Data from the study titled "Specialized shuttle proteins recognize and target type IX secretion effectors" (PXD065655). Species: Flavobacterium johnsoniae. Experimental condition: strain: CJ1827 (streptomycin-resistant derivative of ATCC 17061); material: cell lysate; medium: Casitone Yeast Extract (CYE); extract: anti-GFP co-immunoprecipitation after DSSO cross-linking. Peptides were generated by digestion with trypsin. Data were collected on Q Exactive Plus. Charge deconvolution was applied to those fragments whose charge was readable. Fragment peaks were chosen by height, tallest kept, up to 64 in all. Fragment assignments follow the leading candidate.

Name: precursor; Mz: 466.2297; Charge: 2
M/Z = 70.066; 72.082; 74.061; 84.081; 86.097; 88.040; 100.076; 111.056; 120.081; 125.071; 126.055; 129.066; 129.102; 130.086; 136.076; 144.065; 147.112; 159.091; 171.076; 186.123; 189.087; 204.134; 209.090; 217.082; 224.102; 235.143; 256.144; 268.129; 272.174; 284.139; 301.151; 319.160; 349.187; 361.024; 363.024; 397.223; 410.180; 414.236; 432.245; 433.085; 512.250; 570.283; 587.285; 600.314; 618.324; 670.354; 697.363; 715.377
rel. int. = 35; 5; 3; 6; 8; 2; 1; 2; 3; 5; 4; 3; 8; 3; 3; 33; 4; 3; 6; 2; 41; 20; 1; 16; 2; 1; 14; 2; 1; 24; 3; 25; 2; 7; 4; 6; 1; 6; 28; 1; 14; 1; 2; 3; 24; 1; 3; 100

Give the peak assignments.
147.112 is y1, 204.134 is y2, 319.160 is y3, 432.245 is y4, 618.324 is y5, 715.377 is y6, 217.082 is b2, 129.102 is y1-18, 130.086 is y1-17, 186.123 is y2-18, 414.236 is y4-18, 301.151 is y5-17(2+), 88.040 is a1, 189.087 is a2, 256.144 is int. PW-28, 284.139 is int. PW, 397.223 is int. PWL, 512.250 is int. PWLN[Deamidated], 70.066 is imm(P), 74.061 is imm(T), 84.081 is imm(K-17), 86.097 is imm(L/I), 159.091 is imm(W)

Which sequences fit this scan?
DTPWLN[Deamidated]GK (0.99)

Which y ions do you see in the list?
y1, y2, y3, y4, y5 and y6.

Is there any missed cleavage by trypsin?
Zero missed sites.

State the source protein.
peptidylprolyl isomerase (BKM63_12730, A0A1J7C6R6), residues 163 to 170; it is shared, with other genes numbering 2.